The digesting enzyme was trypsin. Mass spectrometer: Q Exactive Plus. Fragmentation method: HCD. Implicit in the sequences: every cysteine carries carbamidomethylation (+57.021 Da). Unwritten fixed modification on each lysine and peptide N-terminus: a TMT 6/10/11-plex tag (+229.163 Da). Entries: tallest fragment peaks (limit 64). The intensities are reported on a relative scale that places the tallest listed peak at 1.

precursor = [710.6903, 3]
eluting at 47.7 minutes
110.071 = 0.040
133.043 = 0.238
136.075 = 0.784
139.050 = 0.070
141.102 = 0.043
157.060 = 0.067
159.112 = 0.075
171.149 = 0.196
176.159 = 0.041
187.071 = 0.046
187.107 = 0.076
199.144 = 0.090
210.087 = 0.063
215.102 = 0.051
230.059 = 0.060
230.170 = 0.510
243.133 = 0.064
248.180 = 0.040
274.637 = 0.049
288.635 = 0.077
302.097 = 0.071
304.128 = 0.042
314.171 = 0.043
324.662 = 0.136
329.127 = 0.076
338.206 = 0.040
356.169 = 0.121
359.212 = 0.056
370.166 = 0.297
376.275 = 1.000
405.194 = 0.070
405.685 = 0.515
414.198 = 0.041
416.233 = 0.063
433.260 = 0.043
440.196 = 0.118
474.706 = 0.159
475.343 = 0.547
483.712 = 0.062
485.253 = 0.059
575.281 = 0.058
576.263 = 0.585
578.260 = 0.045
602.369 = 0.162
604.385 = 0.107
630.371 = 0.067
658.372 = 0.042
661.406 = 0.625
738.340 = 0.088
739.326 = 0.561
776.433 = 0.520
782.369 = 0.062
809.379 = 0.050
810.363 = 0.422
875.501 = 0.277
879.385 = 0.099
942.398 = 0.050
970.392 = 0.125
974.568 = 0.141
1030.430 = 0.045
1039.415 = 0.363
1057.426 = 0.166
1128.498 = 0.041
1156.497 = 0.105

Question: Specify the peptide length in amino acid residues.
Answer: Peptide length = 15 residues.

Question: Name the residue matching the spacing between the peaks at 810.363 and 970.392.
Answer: They sit 160.029 apart, and that matches cysteine (C) with carbamidomethylation (residue mass 160.031).

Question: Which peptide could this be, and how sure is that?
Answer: {"Q(deam)GCYACSVVVDGEVK": 0.99}

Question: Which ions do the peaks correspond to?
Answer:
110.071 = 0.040 unassigned
133.043 = 0.238 immonium C(cam)
136.075 = 0.784 immonium Y
139.050 = 0.070 unassigned
141.102 = 0.043 unassigned
157.060 = 0.067 unassigned
159.112 = 0.075 int. SV-CO
171.149 = 0.196 int. VV-CO
176.159 = 0.041 unassigned
187.071 = 0.046 int. GE
187.107 = 0.076 int. SV
199.144 = 0.090 int. VV
210.087 = 0.063 unassigned
215.102 = 0.051 int. VD
230.059 = 0.060 unassigned
230.170 = 0.510 cleaved tag
243.133 = 0.064 unassigned
248.180 = 0.040 unassigned
274.637 = 0.049 unassigned
288.635 = 0.077 unassigned
302.097 = 0.071 int. DGE
304.128 = 0.042 unassigned
314.171 = 0.043 int. VVD
324.662 = 0.136 unassigned
329.127 = 0.076 unassigned
338.206 = 0.040 unassigned
356.169 = 0.121 unassigned
359.212 = 0.056 b1
370.166 = 0.297 unassigned
376.275 = 1.000 y1
405.194 = 0.070 unassigned
405.685 = 0.515 unassigned
414.198 = 0.041 unassigned
416.233 = 0.063 b2
433.260 = 0.043 unassigned
440.196 = 0.118 unassigned
474.706 = 0.159 unassigned
475.343 = 0.547 y2
483.712 = 0.062 unassigned
485.253 = 0.059 unassigned
575.281 = 0.058 unassigned
576.263 = 0.585 b3
578.260 = 0.045 unassigned
602.369 = 0.162 unassigned
604.385 = 0.107 y3
630.371 = 0.067 unassigned
658.372 = 0.042 unassigned
661.406 = 0.625 y4
738.340 = 0.088 unassigned
739.326 = 0.561 b4
776.433 = 0.520 y5
782.369 = 0.062 a5
809.379 = 0.050 unassigned
810.363 = 0.422 b5
875.501 = 0.277 y6
879.385 = 0.099 unassigned
942.398 = 0.050 a6
970.392 = 0.125 b6
974.568 = 0.141 y7
1030.430 = 0.045 unassigned
1039.415 = 0.363 b7-H2O
1057.426 = 0.166 b7
1128.498 = 0.041 a8
1156.497 = 0.105 b8

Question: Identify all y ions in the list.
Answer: y1, y2, y3, y4, y5, y6 and y7.

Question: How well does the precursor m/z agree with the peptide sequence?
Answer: Computed m/z 710.6919, giving -2.3 ppm error.